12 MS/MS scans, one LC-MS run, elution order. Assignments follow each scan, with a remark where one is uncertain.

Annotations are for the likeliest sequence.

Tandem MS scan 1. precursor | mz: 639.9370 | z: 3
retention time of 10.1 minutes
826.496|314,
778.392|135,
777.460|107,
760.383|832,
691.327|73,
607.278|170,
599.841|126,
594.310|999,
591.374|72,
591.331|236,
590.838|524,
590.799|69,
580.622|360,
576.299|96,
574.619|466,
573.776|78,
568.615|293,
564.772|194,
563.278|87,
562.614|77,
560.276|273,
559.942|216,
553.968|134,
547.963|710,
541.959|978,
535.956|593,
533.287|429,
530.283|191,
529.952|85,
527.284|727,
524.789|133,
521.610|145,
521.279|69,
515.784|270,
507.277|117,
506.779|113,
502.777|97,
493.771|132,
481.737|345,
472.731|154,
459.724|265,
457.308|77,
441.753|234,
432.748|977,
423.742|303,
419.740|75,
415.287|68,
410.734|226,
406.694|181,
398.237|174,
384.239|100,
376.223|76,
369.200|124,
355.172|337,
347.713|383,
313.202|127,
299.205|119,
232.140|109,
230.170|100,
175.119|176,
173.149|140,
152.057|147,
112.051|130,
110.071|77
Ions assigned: y1 = 175.119; y2 = 232.140; y3 = 369.200; y6 = 594.310; b2 = 457.308; b4++ = 313.202; y8-H3PO4 = 760.383; b5-H3PO4++ = 347.713; b6-H3PO4++ = 398.237; b7-H3PO4++ = 481.737; precursor-H3PO4+++ = 607.278; imm H = 110.071; intact tag = 230.170
Hits:
1) (+229.16)-ARPAS(+79.97)TS(+79.97)PS(+79.97)PGAHGR - highly likely, 95%
Calculated monoisotopic mass: 1916.7899 Da

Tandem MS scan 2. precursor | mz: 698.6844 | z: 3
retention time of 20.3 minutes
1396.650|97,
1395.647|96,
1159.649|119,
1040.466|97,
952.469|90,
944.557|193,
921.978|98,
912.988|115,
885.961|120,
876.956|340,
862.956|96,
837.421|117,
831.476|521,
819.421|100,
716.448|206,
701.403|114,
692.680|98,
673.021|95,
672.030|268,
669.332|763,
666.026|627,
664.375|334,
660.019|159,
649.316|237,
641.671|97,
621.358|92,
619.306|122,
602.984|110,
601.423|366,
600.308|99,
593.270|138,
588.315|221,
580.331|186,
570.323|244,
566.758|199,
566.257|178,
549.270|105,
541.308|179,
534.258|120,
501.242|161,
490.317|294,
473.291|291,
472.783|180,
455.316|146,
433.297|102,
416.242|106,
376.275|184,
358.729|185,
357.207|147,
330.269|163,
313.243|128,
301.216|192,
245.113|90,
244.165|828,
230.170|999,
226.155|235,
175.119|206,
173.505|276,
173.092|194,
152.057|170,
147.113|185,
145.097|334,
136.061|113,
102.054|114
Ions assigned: none
Hits: unidentified

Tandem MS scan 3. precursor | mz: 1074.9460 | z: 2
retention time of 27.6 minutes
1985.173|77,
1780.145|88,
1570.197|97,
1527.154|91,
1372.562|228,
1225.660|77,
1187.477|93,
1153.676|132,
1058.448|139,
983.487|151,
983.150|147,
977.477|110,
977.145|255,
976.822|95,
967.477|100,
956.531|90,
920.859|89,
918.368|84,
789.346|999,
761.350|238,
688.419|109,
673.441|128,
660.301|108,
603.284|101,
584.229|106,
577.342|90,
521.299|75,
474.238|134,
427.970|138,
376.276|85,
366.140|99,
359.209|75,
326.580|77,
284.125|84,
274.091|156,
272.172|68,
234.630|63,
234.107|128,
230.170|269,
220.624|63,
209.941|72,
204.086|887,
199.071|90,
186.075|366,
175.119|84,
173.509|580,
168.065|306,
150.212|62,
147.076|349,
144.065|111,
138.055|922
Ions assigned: y1 = 147.076; y2 = 234.107; b1 = 359.209; b2 = 474.238; b3 = 603.284; b4 = 660.301; b5 = 789.346; b8 = 1058.448; b9 = 1187.477; b11 = 1372.562; a5 = 761.350; internal GEP = 284.125; internal PGDEGQ = 584.229; intact tag = 230.170
Hits:
1) (+229.16)-EDEGEPGDEGQLEDEGSQ - almost certain, 99%
Calculated monoisotopic mass: 2147.8818 Da
Cleavage: one end was not made by the enzyme

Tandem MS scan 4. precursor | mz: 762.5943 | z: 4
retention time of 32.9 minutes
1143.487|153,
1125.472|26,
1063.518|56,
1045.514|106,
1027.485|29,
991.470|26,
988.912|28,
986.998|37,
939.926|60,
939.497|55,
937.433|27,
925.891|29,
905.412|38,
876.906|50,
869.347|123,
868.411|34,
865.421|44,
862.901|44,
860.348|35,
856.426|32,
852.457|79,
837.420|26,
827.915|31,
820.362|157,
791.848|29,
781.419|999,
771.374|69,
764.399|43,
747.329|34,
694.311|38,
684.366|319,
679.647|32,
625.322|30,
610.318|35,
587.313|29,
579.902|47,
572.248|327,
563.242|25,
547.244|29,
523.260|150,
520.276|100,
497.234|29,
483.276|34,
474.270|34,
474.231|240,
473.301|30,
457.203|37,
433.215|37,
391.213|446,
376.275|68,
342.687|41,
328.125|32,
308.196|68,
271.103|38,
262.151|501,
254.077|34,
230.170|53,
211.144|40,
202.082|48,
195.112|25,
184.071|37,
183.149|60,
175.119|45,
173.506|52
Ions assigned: y1 = 175.119; y2 = 262.151; y4 = 474.231; y5 = 587.313; y6 = 684.366; y6++ = 342.687; y7 = 781.419; y7++ = 391.213; y8 = 852.457; b2 = 473.301; b13++ = 869.347; b13+++ = 579.902; b14++ = 925.891; y4-NH3 = 457.203; y7-NH3 = 764.399; b5-H3PO4 = 865.421; b5-H3PO4++ = 433.215; b7-H3PO4 = 1143.487; b7-H3PO4++ = 572.248; b12-H3PO4++ = 791.848; b13-H3PO4++ = 820.362; b13-H2O++ = 860.348; b14-H3PO4++ = 876.906; b15-H3PO4++ = 905.412; b16-H2O++ = 988.912; internal PI-CO = 183.149; internal SN-H2O = 184.071; internal PP = 195.112; internal SN = 202.082; internal PI = 211.144; internal PPI = 308.196; internal PPSSAG = 497.234; internal PPIPD = 520.276; intact tag = 230.170
Hits:
1) (+229.16)-SRS(+79.97)RS(+79.97)PT(+79.97)PPSSAGLGSNSAPPIPDSR - more likely than not, 75%
2) (+229.16)-S(+79.97)RSRS(+79.97)PT(+79.97)PPSSAGLGSNSAPPIPDSR - less likely, 10%
The site of the modification is ambiguous.

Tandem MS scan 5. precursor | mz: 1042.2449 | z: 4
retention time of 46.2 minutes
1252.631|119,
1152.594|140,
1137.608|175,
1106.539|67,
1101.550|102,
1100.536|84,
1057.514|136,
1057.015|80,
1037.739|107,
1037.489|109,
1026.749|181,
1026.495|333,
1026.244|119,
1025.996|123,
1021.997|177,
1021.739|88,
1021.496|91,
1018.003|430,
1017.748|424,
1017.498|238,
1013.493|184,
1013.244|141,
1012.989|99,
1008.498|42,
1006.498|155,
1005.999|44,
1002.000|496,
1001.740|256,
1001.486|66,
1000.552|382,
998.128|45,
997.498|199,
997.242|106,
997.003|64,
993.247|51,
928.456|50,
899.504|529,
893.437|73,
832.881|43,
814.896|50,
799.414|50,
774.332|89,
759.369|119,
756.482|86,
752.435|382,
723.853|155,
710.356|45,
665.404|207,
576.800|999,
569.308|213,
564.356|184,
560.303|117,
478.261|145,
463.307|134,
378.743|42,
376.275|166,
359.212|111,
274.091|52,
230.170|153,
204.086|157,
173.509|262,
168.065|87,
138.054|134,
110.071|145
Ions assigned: y1 = 376.275; y2 = 463.307; y3 = 564.356; y4 = 665.404; y5 = 752.435; y6 = 899.504; y7 = 1000.552; y8 = 1137.608; y8++ = 569.308; y9 = 1252.631; y13++ = 814.896; y16++ = 928.456; y18++ = 1006.498; y19++ = 1057.015; y20++ = 1100.536; b1 = 359.212; b7 = 799.414; b8++ = 478.261; b12++ = 723.853; b13++ = 759.369; b14++ = 832.881; y8-H2O++ = 560.303; y18-H2O++ = 997.498; b10-H3PO4 = 1152.594; b10-H3PO4++ = 576.800; b21-H3PO4++ = 1106.539; precursor-H3PO4++++ = 1017.498; precursor-CH4SO++++ = 1025.996; precursor-H2O++++ = 1037.489; precursor-NH3++++ = 1037.739; imm H = 110.071; intact tag = 230.170; precursor-H3PO4++++ 13C = 1017.748; precursor-H3PO4++++ 13C2 = 1018.003; precursor-CH4SO++++ 13C = 1026.244; precursor-CH4SO++++ 13C2 = 1026.495; precursor-CH4SO++++ 13C3 = 1026.749; y19++ 13C = 1057.514
Hits:
1) (+229.16)-EAGSGPARQS(+79.97)PVAM(+15.99)ETASTGVAGVSSAMDHTFSTTSK(+229.16) at M+1 - highly likely, 95%
Calculated monoisotopic mass: 4163.9546 Da

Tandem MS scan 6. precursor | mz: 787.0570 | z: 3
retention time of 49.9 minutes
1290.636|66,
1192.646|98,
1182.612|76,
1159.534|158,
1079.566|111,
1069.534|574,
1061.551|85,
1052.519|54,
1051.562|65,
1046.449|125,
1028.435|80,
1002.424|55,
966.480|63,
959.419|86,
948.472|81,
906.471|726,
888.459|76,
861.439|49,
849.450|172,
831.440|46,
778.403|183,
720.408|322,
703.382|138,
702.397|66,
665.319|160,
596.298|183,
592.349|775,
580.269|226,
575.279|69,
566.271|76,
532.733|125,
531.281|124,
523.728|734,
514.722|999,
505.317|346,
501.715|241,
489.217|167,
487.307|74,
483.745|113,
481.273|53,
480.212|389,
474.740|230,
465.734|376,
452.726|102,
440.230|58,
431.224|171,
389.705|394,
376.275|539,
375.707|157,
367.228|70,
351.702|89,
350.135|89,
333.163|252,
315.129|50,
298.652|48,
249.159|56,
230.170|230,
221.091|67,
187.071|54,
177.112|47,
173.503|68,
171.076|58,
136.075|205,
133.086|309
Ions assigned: y1 = 376.275; y2 = 505.317; y3 = 592.349; y4 = 720.408; y5 = 849.450; y6 = 906.471; y7 = 1069.534; y8 = 1182.612; b1 = 367.228; b2 = 481.273; b3 = 596.298; b3++ = 298.652; b6++ = 489.217; b7++ = 532.733; b9 = 1290.636; y2-H2O = 487.307; y4-H2O = 702.397; y4-NH3 = 703.382; y4-H2O++ = 351.702; y5-H2O = 831.440; y6-H2O = 888.459; b4-H3PO4 = 665.319; b4-H3PO4++ = 333.163; b5-H3PO4 = 778.403; b5-H3PO4++ = 389.705; b6-H2O = 959.419; b6-H3PO4++ = 440.230; b6-H2O++ = 480.212; b7-H3PO4 = 966.480; b7-H2O = 1046.449; b7-H3PO4++ = 483.745; b7-H2O++ = 523.728; b8-H3PO4 = 1079.566; b8-H2O = 1159.534; b8-H2O++ = 580.269; b9-H3PO4 = 1192.646; internal GE = 187.071; internal YG = 221.091; internal GEQ = 315.129; internal YGE = 350.135; imm Y = 136.075; intact tag = 230.170
Hits:
1) (+229.16)-HNDS(+79.97)LTSLIYGEQSEK(+229.16) - almost certain, 99%
Calculated monoisotopic mass: 2358.1510 Da
Cleavage: one end was not made by the enzyme

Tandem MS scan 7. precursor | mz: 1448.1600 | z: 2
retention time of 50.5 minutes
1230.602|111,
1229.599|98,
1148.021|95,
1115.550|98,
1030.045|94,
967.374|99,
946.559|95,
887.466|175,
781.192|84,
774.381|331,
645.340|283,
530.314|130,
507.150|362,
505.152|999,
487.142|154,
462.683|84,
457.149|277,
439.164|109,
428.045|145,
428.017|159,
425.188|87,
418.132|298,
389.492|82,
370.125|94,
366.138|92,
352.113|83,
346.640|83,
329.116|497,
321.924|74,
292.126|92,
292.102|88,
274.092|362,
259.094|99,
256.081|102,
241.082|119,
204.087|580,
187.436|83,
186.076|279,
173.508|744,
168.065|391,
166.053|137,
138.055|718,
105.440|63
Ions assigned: y1 = 166.053; y2 = 329.116; b3 = 530.314; b4 = 645.340; b5 = 774.381; b6 = 887.466; b8 = 1115.550; b9 = 1229.599; y3-H2O = 439.164; b9 13C = 1230.602
Hits:
1) (+229.16)-NSVDELNNNVEAVSQTSSSSFQYM(+15.99) - highly likely, 90%
Calculated monoisotopic mass: 2894.3079 Da
Cleavage: one end was not made by the enzyme

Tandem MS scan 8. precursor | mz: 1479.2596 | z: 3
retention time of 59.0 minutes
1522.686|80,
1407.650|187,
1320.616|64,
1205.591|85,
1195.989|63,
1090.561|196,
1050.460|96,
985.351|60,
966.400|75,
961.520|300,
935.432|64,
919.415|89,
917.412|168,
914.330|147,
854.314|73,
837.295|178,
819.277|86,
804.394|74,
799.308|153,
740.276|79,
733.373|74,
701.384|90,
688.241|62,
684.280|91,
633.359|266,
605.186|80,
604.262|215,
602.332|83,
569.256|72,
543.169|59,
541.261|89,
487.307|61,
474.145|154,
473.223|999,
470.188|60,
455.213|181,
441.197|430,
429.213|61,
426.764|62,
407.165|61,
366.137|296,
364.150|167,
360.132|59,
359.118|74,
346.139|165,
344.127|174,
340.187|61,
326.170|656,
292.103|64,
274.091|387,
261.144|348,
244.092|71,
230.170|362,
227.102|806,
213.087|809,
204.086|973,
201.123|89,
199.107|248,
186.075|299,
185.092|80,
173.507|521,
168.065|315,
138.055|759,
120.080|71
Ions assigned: y2 = 261.144; y4 = 473.223; y5 = 604.262; y6 = 961.520; y7 = 1090.561; y8 = 1205.591; y9 = 1320.616; y10 = 1407.650; y11 = 1522.686; b3 = 364.150; b6 = 740.276; b7 = 854.314; b8 = 985.351; y4-H2O = 455.213; b3-H2O = 346.139; b7-NH3 = 837.295; internal DGA = 244.092; internal DLP = 326.170; internal LPE = 340.187; internal MPD = 344.127; internal GGDE = 359.118; internal MNN = 360.132; internal PEVD = 441.197; internal PEVDGA = 569.256; internal DEK(+229.16) = 602.332; internal K(+229.16)MPD = 701.384; internal DEK(+229.16)M = 733.373; imm F = 120.080; intact tag = 230.170
Hits:
1) FSEMMNNMGGDEDVDLPEVDGADDDSQDSDDEK(+229.16)MPDLE - highly likely, 90%
Calculated monoisotopic mass: 4434.7607 Da

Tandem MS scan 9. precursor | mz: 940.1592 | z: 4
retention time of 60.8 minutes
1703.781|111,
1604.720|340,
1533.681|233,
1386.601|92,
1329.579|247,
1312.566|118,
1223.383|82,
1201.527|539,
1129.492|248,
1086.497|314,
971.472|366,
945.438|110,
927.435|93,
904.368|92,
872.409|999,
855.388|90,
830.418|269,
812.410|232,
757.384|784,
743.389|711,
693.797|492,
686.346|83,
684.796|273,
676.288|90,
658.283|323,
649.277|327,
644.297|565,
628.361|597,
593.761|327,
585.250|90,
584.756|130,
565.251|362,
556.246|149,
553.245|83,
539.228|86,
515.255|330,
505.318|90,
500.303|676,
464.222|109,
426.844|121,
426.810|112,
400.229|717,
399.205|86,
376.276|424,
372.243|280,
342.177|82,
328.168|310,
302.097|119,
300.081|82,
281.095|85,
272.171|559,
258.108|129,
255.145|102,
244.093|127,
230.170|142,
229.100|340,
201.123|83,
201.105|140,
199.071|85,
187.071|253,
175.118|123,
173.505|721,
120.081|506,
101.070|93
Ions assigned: y1 = 175.118; y2 = 272.171; y3 = 400.229; y4 = 515.255; y5 = 644.297; y6 = 757.384; y7 = 872.409; y8 = 971.472; y9 = 1086.497; y10 = 1201.527; y11 = 1329.579; y13 = 1533.681; y14 = 1604.720; y15 = 1703.781; b2 = 372.243; b3 = 500.303; b4 = 628.361; b5 = 743.389; b6 = 830.418; b7 = 945.438; y2-NH3 = 255.145; y7-NH3 = 855.388; y11-NH3 = 1312.566; b6-H2O = 812.410; b7-H2O = 927.435; b9-H3PO4 = 1129.492; b12-H3PO4 = 1386.601; internal GE = 187.071; internal PM-CO = 201.105; internal PM = 229.100; internal QD = 244.093; internal GEA = 258.108; internal DGE = 302.097; internal PMV = 328.168; internal LGGN = 342.177; internal PMVA = 399.205; imm Q = 101.070; imm F = 120.081; intact tag = 230.170
Hits:
1) (+229.16)-AAQQDSDS(+79.97)DGEALGGNPMVAGFQDDVDLEDQPR at M+1 - highly likely, 95%
Calculated monoisotopic mass: 3755.6097 Da

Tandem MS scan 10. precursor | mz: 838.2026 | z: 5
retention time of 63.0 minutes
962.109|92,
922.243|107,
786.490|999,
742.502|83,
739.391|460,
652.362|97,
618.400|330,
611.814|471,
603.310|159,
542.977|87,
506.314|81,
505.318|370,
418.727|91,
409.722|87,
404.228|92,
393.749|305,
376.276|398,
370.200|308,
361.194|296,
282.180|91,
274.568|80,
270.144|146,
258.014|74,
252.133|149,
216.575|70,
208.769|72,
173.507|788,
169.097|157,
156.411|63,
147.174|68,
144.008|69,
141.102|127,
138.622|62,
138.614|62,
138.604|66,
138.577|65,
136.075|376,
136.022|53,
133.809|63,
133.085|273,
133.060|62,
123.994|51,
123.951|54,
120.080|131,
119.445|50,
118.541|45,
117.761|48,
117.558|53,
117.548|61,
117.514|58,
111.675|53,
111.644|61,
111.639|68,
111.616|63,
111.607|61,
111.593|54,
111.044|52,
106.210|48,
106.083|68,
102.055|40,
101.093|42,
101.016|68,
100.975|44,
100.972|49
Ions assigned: y1 = 376.276; y2 = 505.318; y3 = 618.400; y5 = 786.490; y5++ = 393.749; b3++ = 270.144; b4 = 652.362; b5 = 739.391; b5++ = 370.200; b6++ = 418.727; b10++ = 611.814; b5-H2O++ = 361.194; b6-H2O++ = 409.722; internal PA-CO = 141.102; internal PA = 169.097; internal PLA = 282.180; imm E = 102.055; imm Y = 136.075
Hits:
1) (+229.16)-GHDLSPLASDILTNTSGSM(+15.99)DEGDDYLPATT(+79.97)PALEK(+229.16) at M+1 - less likely, 30%
2) (+229.16)-GHDLSPLASDILTNTSGSM(+15.99)DEGDDY(+79.97)LPATTPALEK(+229.16) at M+1 - less likely, 25%
3) (+229.16)-GHDLSPLASDILTNTSGSM(+15.99)DEGDDYLPAT(+79.97)TPALEK(+229.16) at M+1 - less likely, 10%
4) (+229.16)-GHDLSPLASDILTNTS(+79.97)GSM(+15.99)DEGDDYLPATTPALEK(+229.16) at M+1 - less likely, 5%
The site of the modification is ambiguous.

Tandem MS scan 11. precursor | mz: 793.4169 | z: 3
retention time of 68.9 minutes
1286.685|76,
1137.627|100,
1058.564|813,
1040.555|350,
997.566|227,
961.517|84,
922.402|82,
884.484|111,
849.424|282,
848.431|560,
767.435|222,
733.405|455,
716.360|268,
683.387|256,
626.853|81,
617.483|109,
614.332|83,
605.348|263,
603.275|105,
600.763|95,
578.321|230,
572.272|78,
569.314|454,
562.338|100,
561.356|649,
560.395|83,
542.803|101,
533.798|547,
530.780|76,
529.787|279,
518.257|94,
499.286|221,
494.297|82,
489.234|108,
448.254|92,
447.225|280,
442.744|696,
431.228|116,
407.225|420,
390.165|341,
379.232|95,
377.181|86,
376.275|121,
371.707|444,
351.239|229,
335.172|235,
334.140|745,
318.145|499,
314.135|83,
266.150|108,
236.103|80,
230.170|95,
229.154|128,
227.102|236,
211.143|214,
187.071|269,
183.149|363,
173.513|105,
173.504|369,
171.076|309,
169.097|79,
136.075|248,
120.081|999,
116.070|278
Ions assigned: y1 = 116.070; y2 = 229.154; y5 = 494.297; b3 = 605.348; b4++ = 371.707; b5++ = 407.225; b6 = 884.484; b6++ = 442.744; b7 = 997.566; b7++ = 499.286; b8++ = 542.803; b9++ = 578.321; b10++ = 626.853; b11++ = 683.387; b13++ = 767.435; y2-H2O = 211.143; y4-H2O = 379.232; b8-H2O++ = 533.798; b9-H2O = 1137.627; b9-H2O++ = 569.314; internal PAP = 266.150; imm F = 120.081; intact tag = 230.170
Hits:
1) (+229.16)-LFDHAALSAPLPAPSS(+79.97)PPALP - more likely than not, 75%
2) (+229.16)-LFDHAALSAPLPAPS(+79.97)SPPALP - less likely, 20%
The site of the modification is ambiguous.

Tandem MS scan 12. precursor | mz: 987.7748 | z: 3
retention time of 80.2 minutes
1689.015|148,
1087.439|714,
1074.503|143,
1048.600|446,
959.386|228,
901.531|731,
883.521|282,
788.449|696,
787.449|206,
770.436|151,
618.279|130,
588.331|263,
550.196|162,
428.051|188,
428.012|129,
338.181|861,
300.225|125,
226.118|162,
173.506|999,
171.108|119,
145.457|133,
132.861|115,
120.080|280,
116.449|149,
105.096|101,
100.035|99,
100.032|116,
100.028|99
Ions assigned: y2 = 338.181; y7 = 959.386; y9 = 1087.439; b3 = 588.331; b5 = 788.449; b6 = 901.531; b7 = 1048.600; b5-H2O = 770.436; b6-H2O = 883.521; imm F = 120.080
Hits:
1) (+229.16)-ATWLSLFSSEES(+79.97)NLGANNYDDYR - about even, 40%
2) (+229.16)-ATWLSLFSS(+79.97)EESNLGANNYDDYR - less likely, 35%
3) (+229.16)-ATWLSLFS(+79.97)SEESNLGANNYDDYR - less likely, 15%
The site of the modification is ambiguous.

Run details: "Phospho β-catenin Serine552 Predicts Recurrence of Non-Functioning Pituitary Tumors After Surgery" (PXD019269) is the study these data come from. The sample is from Homo sapiens. Recorded for this sample: material: pituitary tumour tissue; clinical group: non-functioning pituitary tumour; extract: TiO2 phosphopeptide enrichment; tmt channels: non-invasive/non-recurrent (126), invasive (127, 129), recurrent (130); fraction: bRPLC fraction 11. The protease here was trypsin. MS2 spectra: HCD, acquired on LTQ Orbitrap.